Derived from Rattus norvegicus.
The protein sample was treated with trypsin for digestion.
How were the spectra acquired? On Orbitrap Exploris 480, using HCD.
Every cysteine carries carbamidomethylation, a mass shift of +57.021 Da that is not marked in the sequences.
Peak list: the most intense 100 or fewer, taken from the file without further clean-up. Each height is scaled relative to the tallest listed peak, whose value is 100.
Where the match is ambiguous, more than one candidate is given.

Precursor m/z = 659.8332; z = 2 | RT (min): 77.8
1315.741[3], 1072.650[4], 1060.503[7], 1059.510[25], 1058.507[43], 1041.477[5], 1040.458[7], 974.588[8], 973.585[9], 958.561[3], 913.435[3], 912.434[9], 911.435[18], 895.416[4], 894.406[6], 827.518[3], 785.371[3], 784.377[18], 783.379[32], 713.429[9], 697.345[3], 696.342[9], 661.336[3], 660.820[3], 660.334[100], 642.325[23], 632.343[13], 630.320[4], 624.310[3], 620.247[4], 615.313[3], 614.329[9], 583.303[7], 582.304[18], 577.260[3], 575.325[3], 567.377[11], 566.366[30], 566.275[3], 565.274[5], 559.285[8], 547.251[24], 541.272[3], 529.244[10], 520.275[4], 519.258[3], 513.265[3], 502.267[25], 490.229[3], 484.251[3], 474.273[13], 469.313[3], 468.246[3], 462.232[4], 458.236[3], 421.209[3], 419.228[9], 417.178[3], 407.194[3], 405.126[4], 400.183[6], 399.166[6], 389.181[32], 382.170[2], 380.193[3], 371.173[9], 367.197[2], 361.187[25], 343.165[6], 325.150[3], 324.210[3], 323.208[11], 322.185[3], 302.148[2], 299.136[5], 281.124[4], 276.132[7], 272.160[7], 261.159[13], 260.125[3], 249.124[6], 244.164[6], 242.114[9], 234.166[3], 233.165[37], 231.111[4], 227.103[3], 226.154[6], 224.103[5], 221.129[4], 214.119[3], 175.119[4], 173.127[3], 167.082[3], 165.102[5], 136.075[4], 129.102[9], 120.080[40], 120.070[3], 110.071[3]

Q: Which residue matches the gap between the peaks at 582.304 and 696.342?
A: A difference of 114.038 is observed; it matches asparagine (N), residue mass 114.043.

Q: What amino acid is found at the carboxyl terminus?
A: That is arginine (R).

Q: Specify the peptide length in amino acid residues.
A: Peptide length = 10 residues.

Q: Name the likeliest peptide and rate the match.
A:
#1 FIFQSNPYFR (99%)

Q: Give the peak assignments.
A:
| m/z | ion |
|---|---|
| 120.080 | imm. F |
| 136.075 | imm. Y |
| 175.119 | y1 |
| 233.165 | a2 |
| 234.166 | a2 isotope |
| 261.159 | b2 |
| 281.124 | internal-SNP-H2O |
| 299.136 | internal-SNP |
| 322.185 | y2 |
| 519.258 | b4-NH3 |
| 565.274 | y4-NH3 |
| 566.275 | y4-NH3 isotope |
| 582.304 | y4 |
| 583.303 | y4 isotope |
| 696.342 | y5 |
| 697.345 | y5 isotope |
| 783.379 | y6 |
| 784.377 | y6 isotope |
| 894.406 | y7-NH3 |
| 895.416 | y7-NH3 isotope |
| 911.435 | y7 |
| 912.434 | y7 isotope |
| 913.435 | y7 2nd isotope |
| 1041.477 | y8-NH3 |
| 1058.507 | y8 |
| 1059.510 | y8 isotope |

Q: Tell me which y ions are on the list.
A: y1, y2, y4, y5, y6, y7 and y8.

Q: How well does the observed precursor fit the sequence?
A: By calculation the m/z is 659.8326, which means an error of +0.9 ppm.